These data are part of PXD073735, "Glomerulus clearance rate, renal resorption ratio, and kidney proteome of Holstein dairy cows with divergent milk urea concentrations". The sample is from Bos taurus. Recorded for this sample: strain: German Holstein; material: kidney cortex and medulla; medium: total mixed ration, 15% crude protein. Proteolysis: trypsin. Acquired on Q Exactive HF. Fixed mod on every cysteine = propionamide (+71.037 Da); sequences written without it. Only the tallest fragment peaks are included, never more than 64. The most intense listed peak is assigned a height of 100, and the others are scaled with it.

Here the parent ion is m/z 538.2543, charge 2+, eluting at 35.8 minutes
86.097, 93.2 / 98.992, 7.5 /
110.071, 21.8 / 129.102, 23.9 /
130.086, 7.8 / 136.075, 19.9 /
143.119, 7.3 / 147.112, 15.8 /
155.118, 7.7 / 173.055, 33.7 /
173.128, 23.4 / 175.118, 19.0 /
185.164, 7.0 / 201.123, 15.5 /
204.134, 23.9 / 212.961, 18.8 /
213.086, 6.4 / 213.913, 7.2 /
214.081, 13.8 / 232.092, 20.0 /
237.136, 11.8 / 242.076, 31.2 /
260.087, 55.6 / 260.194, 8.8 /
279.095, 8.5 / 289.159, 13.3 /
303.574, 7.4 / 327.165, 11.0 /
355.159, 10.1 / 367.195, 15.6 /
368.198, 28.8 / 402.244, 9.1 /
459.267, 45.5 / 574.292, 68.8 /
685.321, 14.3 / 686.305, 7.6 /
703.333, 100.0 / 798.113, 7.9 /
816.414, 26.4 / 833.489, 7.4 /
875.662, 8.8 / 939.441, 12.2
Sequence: DGSLEDGLNR (confident, 99%)
Error: -0.1 ppm
Intensity explained: 65%
Protein: U8 snoRNA-decapping enzyme (NUDT16, A1A4Q9)
Organism: Bos taurus
Measured neutral mass: 1074.494 Da
Residues whose order the peaks leave open: D1-G2
Identified fragments:
703.333  y6
86.097  imm(L/I)
574.292  y5
260.087  b3
459.267  y4
173.055  b2
242.076  b3-H2O
816.414  y7
173.128  SL-CO internal
232.092  a3
175.118  y1
201.123  SL internal
685.321  y6-H2O
289.159  y2
355.159  b4-H2O
402.244  y3
686.305  y6-NH3